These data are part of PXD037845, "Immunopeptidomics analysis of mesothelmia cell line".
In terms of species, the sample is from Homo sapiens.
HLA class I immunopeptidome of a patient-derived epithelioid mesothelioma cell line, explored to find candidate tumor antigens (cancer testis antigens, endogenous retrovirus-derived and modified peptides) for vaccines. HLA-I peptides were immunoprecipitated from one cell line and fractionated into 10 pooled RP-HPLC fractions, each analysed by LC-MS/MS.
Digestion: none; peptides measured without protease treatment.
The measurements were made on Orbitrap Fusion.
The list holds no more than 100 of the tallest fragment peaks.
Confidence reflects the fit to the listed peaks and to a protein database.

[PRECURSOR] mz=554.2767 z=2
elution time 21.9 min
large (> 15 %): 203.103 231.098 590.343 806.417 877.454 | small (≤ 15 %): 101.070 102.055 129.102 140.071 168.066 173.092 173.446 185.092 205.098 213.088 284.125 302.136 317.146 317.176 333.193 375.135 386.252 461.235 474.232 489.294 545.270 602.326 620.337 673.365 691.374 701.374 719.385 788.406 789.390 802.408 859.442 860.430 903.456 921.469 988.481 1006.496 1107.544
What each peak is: 205.098 is y1 +W, 333.193 is y2 +K, 489.294 is y3 +R, 590.343 is y4 +T, 719.385 is y5 +E, 806.417 is y6 +S, 877.454 is y7 +A, 1006.496 is y8 +E, 231.098 is b2 +TE, 302.136 is b3 +A, 903.456 is b8, 701.374 is y5-18, 788.406 is y6-18, 789.390 is y6-17, 859.442 is y7-18, 860.430 is y7-17, 988.481 is y8-18, 213.088 is b2-18, 284.125 is b3-18, 203.103 is a2, 545.270 is precursor-18(2+), 1107.544 is precursor, 386.252 is int TRK, 474.232 is int SETR, 102.055 is E immonium
Candidates: {"TEASETRKW": "high, 99%"}
Calculated monoisotopic mass: 1106.5356 Da; Precursor mass error: +2.9 ppm; Intensity explained: 85%; Bond coverage: 8 of 8